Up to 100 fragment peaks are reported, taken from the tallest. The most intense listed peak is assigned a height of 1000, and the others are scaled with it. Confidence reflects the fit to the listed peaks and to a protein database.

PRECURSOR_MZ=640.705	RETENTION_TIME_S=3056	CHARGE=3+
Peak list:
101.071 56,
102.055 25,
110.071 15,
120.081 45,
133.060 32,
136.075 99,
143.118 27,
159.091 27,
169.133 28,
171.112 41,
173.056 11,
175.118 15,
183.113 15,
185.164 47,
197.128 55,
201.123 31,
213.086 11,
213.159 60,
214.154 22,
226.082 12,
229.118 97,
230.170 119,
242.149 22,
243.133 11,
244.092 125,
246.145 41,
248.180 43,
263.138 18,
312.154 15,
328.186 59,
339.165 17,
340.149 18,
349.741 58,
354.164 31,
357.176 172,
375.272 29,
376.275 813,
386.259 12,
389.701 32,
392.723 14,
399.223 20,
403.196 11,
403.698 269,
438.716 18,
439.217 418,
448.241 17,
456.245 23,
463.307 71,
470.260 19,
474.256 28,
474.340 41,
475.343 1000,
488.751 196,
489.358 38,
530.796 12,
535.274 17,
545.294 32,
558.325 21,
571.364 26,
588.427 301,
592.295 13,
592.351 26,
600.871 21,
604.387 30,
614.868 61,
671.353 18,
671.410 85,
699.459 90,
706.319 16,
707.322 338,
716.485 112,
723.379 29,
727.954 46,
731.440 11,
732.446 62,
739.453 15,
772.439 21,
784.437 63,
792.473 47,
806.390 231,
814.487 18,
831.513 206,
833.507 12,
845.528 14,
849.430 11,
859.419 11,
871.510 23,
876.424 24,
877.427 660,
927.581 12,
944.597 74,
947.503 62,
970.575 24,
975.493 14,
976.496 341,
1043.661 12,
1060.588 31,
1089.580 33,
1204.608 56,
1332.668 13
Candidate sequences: {"[TMT6plex]-SMSGDVAVLDQLVK[TMT6plex]": "high"}
PTMs: a TMT 6/10/11-plex tag on the N-terminus and a TMT 6/10/11-plex tag on K14 | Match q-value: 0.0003 | Taxon: Oceanidesulfovibrio marinus | Neutral mass: 1919.093 Da | Cleavage: one end was not made by the enzyme
Explained peaks: imm. Q = 101.071, int VA-28 = 143.118, int VA = 171.112, int GD = 173.056, int VL-28 = 185.164, int LD-28 = 201.123, int VL = 213.159, int QL-28 = 214.154, int LD = 229.118, cleaved tag = 230.170, int QL = 242.149, int DQ = 244.092, int VLD = 328.186, int LDQ = 357.176, y1 = 376.275, int AVLD = 399.223, b2 = 448.241, int VLDQ = 456.245, int LDQL = 470.260, y2 = 475.343, b3 = 535.274, y3 = 588.427, b4 = 592.295, y4-17 = 699.459, b5 = 707.322, y4 = 716.485, b6 = 806.390, y5-17 = 814.487, y5 = 831.513, a7 = 849.430, b7-18 = 859.419, b7 = 877.427, y6 = 944.597, b8 = 976.496, y7 = 1043.661, b9 = 1089.580, b10 = 1204.608, b11 = 1332.668

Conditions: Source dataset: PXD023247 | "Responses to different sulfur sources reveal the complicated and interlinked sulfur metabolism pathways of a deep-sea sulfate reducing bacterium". The sample analysed here came from Oceanidesulfovibrio marinus. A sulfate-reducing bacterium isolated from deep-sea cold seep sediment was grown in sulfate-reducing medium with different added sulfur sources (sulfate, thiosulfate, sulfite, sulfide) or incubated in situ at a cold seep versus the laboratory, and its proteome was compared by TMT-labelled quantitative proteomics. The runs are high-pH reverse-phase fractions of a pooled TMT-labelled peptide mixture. Conditions of this sample: run type: fraction series; strain: CS1; material: cells. Peptides were generated by digestion with trypsin. Tandem mass spectra were obtained on Q Exactive Plus by means of HCD fragmentation.